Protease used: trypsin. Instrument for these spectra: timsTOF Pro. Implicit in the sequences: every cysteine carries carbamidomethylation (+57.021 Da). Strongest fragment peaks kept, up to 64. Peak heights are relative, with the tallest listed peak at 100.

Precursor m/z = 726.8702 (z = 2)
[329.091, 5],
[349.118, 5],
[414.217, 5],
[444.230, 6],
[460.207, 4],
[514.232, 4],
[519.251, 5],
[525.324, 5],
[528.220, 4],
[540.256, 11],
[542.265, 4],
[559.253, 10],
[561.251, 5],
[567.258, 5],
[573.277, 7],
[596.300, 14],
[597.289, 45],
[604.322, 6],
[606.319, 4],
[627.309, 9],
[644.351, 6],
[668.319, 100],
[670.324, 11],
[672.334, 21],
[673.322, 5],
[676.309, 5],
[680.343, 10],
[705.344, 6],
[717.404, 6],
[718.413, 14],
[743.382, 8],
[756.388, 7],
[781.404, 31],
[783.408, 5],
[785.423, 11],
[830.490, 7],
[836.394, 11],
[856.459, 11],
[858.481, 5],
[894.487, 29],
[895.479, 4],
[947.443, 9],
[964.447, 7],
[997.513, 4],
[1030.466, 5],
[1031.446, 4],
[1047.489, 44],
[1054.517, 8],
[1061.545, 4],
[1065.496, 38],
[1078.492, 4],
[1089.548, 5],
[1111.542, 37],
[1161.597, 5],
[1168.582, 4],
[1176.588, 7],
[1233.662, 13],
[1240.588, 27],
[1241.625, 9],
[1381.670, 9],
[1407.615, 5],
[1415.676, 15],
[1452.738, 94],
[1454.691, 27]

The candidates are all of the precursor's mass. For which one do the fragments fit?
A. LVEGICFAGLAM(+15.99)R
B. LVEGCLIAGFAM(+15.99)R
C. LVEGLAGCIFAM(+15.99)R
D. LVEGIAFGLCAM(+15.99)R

Option B: LVEGCLIAGFAM(+15.99)R.

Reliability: confident
Assigned peaks: 540.26 -> y4; 597.29 -> y5; 668.32 -> y6; 781.40 -> y7; 894.49 -> y8; 1054.52 -> y9; 1111.54 -> y10; 1240.59 -> y11; 670.32 -> y12²⁺; 559.25 -> b5; 672.33 -> b6; 785.42 -> b7; 856.46 -> b8; 604.32 -> y6-CH4SO; 717.40 -> y7-CH4SO; 830.49 -> y8-CH4SO; 519.25 -> y9-NH3²⁺; 1176.59 -> y11-CH4SO; 895.48 -> b9-H2O; 1452.74 -> parent; 444.23 -> int. GCLI